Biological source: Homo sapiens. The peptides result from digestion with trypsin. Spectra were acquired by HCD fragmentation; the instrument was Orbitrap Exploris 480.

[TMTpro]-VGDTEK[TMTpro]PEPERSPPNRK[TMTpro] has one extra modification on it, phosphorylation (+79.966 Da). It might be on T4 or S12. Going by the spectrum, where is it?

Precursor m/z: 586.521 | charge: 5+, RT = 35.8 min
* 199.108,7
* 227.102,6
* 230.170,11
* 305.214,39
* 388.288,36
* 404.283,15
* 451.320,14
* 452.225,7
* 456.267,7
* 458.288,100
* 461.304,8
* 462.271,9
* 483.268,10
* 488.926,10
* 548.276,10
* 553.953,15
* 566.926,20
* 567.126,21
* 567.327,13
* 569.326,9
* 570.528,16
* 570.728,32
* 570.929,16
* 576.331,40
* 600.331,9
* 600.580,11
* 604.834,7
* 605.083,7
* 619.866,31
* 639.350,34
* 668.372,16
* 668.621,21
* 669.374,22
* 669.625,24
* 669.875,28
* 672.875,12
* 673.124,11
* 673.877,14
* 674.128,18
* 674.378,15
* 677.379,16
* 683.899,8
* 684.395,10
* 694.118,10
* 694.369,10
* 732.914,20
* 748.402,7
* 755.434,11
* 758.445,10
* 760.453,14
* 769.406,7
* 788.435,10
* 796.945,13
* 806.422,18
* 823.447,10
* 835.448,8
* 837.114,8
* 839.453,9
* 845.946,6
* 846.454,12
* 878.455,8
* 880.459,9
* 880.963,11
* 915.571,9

The signal assigned to b6++ at 619.866, b8++ at 732.914 and b5+ at 806.422 is compatible with S12 and not with T4. [TMTpro]-VGDTEK[TMTpro]PEPERS[Phospho]PPNRK[TMTpro], with S12 as the site.

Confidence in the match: 0.99
Assignments: y1+ +K[TMTpro] 451.320, y5+ 915.571, y5++ 458.288, y9+++ 488.926, b1+ +[TMTpro]-V 404.283, b2+ +G 461.304, b3+ +D 576.331, b4+ +T 677.379, b5+ +E 806.422, b6++ +K[TMTpro] 619.866, b8++ +PE 732.914, y9-H3PO4++ 683.899, y11-H3PO4++ 796.945, parent-H3PO4^5 566.926, TEK[TMTpro]P internal 760.453, intact tag 305.214, parent-H3PO4^5 isotope 567.126, parent-H3PO4^5 2nd isotope 567.327, y9-H3PO4++ isotope 684.395